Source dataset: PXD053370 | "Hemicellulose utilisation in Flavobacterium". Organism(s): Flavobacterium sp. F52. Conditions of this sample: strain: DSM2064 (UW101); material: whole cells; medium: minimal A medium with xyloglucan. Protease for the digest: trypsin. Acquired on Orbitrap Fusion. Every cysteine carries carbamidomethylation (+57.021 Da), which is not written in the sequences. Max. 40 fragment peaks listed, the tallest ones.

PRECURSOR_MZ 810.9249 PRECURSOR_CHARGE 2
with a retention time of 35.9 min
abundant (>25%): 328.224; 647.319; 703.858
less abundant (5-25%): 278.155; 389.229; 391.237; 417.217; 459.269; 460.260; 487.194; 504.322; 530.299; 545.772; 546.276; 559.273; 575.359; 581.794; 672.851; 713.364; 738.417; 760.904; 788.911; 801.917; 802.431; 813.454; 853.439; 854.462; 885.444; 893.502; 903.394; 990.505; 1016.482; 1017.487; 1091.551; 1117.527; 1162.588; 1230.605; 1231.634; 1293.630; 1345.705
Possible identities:
- TIIMATHDYALLMK [85%]
- TILMATHDYALLMK [15%]
Modified residues: none
Molecular formula: C73H121N17O20S2
Theoretical neutral mass: 1619.8415 Da
Intensity explained: 72%
Neutral mass: 1619.835 Da
Order not fixed by the main ion series: T1-I2, M13-K14
Fragment matches, assuming the first: 278.155 y(2); 391.237 y(3); 504.322 y(4); 575.359 y(5); 738.417 y(6); 853.439 y(7); 990.505 y(8); 1091.551 y(9); 546.276 y(9)^2; 1162.588 y(10); 581.794 y(10)^2; 1293.630 y(11); 647.319 y(11)^2; 703.858 y(12)^2; 328.224 b(3); 459.269 b(4); 530.299 b(5); 1117.527 b(10); 559.273 b(10)^2; 1230.605 b(11); 801.917 precursor-18^2; 417.217 IMAT internal; 487.194 HDYA internal